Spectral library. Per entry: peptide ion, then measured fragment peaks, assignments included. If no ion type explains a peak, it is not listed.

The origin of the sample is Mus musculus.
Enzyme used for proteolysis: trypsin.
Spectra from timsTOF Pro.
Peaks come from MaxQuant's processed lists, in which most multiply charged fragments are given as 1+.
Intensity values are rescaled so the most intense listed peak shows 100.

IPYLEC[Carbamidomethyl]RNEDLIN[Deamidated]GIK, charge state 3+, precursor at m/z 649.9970
317.215	3	y3
374.204	3	b3
443.226	1	y8-17(2+)
545.321	1	y5
702.336	1	b11(2+)
773.436	1	y7
1332.651	3	y11
1461.692	7	y12
1574.779	16	y13
1737.841	30	y14
1834.893	100	y15
1947.978	26	parent
Conf.: 95%